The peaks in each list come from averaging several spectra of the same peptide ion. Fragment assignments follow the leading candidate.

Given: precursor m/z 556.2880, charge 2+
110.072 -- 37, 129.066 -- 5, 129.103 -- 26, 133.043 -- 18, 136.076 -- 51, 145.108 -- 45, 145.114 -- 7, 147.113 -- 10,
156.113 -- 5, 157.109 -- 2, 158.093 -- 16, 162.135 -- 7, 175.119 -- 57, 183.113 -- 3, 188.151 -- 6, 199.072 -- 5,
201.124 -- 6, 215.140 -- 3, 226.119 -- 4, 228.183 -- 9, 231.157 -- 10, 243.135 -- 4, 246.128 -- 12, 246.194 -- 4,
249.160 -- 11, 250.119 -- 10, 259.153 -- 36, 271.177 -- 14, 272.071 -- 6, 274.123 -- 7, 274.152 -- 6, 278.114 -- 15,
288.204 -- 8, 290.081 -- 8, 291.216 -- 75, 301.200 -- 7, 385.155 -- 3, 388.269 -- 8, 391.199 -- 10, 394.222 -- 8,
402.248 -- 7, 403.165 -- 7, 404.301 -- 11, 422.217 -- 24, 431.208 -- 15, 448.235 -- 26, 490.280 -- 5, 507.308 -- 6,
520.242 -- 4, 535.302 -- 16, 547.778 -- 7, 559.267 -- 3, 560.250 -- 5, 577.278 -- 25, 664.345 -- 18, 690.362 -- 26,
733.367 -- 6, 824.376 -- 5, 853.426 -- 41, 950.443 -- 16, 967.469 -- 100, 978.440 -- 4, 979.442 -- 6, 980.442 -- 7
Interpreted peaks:
175.12 y1
288.20 y2
448.24 y3
577.28 y4
690.36 y5
853.43 y6
259.15 b1
422.22 b2
535.30 b3
664.35 b4
824.38 b5
157.11 y1-H2O
158.09 y1-NH3
271.18 y2-NH3
431.21 y3-NH3
559.27 y4-H2O
560.25 y4-NH3
231.16 a1
394.22 a2
507.31 a3
547.78 parent-NH3^2+
215.14 int. IE-CO
243.14 int. IE
246.13 int. C[+57.0215]L-CO
272.07 int. EC[+57.0215]-H2O
274.12 int. C[+57.0215]L
290.08 int. EC[+57.0215]
385.16 int. IEC[+57.0215]-H2O
403.17 int. IEC[+57.0215]
133.04 immonium C(cam)
136.08 immonium Y
145.11 intact tag
Top candidate: [+144.1021]-NYIEC[+57.0215]LR
Match confidence: 99%
PTMs: an iTRAQ 4-plex tag on the N-terminus and carbamidomethylation on C5
Chemical formula: C45[13C]3H78N13[15N]O14S
Bonds covered: 6 of 6
Order taken from the database: none

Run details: Species: Plasmodium falciparum. The technique used to fragment the peptides was HCD.